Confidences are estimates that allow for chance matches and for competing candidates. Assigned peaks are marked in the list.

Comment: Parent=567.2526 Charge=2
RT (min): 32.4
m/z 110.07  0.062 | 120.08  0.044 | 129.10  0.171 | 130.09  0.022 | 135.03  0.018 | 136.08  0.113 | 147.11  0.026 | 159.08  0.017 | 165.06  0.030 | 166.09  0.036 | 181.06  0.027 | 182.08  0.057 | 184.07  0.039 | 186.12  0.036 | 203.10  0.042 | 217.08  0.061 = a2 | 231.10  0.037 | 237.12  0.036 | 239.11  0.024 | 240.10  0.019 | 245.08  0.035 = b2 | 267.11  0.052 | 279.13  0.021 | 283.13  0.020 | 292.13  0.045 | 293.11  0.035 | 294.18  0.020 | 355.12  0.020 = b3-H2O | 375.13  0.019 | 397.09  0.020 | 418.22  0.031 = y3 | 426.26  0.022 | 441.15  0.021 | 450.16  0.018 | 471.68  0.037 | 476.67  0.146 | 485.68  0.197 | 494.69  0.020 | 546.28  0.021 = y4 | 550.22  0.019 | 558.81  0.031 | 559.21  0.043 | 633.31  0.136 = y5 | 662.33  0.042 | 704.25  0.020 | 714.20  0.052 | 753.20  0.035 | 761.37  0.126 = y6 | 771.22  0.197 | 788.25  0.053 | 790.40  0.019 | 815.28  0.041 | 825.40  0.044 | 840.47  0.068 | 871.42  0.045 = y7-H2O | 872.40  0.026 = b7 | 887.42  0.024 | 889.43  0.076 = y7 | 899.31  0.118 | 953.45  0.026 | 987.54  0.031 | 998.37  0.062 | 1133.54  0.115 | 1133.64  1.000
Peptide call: DEQQSQRGW - probable
Mods: none | Monoisotopic mass: 1132.4897 Da | Backbone bonds with an ion: 6 of 8 | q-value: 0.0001 | Taxon: Homo sapiens | Precursor neutral mass: 1132.491 Da

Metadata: Origin (species): Homo sapiens. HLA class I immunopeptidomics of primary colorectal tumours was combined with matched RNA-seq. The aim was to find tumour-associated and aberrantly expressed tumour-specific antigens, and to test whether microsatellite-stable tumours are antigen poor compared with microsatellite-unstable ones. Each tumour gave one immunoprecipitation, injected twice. Sample details: material: primary tumor tissue (sigmoid colon); clinical group: colon adenocarcinoma; extract: HLA class I peptides (W6/32 immunoprecipitation). Was there a digestion step? No, the peptides were measured without protease treatment. The experiment used Orbitrap Ascend as its mass spectrometer.